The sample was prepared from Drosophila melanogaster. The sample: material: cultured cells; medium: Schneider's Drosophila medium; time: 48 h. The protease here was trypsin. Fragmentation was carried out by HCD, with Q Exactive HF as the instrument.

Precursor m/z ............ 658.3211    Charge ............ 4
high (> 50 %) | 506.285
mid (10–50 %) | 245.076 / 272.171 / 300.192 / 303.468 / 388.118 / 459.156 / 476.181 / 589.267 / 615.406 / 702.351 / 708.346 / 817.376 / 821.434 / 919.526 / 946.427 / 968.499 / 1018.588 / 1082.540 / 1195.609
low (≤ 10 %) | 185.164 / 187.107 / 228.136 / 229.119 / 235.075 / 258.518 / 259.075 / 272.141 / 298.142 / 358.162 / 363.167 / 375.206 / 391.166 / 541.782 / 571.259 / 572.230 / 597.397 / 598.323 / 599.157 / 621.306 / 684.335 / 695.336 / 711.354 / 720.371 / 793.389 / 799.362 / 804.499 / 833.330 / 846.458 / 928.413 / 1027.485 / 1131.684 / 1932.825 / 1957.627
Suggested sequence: QM(+15.99)EAILDEVM(+15.99)SGVLNFLSDPHPR
Confidence: near certain
Other candidates: none found
Modified residues: oxidation on M2 and oxidation on M10 | Molecular formula: C113H180N30O38S2 | Calculated mass: 2629.2516 Da | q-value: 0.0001
Identified fragments:
mz,ion
228.136,int. LN
229.119,int. LD
235.075,int. M(+15.99)S
245.076,int. DE
259.075,b2-NH3
272.171,y2
358.162,int. LDE
375.206,int. LNF
388.118,b3-NH3
391.166,int. VM(+15.99)SG
459.156,b4-NH3
476.181,b4
506.285,y4
541.782,y9(2+)
571.259,b5-H2O
572.230,b5-NH3
589.267,b5
598.323,y10(2+)
621.306,y5
684.335,b6-H2O
702.351,b6
708.346,y6
711.354,y13-NH3(2+)
793.389,y14(2+)
799.362,b7-H2O
817.376,b7
821.434,y7
928.413,b8-H2O
946.427,b8
968.499,y8
1027.485,b9-H2O
1082.540,y9
1195.609,y10